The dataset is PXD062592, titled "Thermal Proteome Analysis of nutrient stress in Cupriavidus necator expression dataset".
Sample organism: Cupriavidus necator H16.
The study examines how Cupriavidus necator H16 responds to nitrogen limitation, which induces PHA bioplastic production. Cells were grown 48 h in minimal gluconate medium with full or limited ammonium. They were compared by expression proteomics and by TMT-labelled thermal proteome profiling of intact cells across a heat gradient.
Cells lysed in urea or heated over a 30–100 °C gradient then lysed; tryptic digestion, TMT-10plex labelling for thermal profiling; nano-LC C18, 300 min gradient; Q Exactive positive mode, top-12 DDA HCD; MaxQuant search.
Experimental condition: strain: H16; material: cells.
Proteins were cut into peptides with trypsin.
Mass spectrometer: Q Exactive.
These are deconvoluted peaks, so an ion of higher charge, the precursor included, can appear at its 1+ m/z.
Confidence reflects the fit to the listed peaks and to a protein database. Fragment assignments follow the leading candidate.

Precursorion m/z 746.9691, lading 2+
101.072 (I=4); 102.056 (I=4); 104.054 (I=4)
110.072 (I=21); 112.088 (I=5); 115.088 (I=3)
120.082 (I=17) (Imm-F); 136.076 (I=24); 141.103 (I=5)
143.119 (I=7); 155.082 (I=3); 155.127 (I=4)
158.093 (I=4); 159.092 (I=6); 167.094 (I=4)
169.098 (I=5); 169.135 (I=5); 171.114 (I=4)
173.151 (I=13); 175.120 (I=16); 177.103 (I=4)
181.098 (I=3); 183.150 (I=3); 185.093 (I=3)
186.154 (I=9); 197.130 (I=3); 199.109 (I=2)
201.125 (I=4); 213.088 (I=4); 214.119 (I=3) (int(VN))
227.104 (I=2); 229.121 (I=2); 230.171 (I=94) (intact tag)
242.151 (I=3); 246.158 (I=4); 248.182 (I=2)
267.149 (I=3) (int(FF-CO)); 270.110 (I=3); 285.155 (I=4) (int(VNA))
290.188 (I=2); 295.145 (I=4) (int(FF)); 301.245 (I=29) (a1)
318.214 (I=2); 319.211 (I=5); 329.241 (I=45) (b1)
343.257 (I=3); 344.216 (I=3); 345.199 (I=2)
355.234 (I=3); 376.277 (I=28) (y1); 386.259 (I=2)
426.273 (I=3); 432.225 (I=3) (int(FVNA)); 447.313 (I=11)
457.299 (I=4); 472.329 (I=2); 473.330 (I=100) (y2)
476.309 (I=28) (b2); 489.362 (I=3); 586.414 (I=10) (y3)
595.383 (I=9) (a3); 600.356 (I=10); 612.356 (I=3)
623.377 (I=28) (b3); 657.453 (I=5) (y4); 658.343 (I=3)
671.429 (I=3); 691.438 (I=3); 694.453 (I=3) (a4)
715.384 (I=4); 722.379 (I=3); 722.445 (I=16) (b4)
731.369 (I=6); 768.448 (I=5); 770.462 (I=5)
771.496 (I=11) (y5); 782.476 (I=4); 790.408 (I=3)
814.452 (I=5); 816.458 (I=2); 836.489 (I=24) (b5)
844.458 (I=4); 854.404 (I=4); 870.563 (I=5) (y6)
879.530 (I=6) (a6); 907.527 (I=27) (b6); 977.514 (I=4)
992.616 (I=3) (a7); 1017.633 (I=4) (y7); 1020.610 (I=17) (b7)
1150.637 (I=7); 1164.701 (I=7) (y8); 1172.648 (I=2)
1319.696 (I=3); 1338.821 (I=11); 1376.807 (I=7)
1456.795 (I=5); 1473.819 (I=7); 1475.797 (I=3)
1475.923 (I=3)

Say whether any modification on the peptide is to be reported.
Yes, report a TMT 6/10/11-plex tag on the N-terminus and a TMT 6/10/11-plex tag on K9.

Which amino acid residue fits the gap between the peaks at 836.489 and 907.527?
For a gap of 71.038, the match is alanine (A), with residue mass 71.037.

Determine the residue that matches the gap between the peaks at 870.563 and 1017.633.
For a gap of 147.070, the match is phenylalanine (F), with residue mass 147.068.

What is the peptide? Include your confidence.
(+229.16)-VFFVNALPK(+229.16)
Reliability: 0.99
Alternative assignments: nothing close

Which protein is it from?
Propionate--CoA ligase (E6A55_12635, A0AAE5ZEQ5), residues 590 to 598 (other genes whose proteins hold it: 1).

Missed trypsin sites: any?
No, none.

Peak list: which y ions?
y1, y2, y3, y4, y5, y6, y7 and y8.

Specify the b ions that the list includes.
b1, b2, b3, b4, b5, b6 and b7.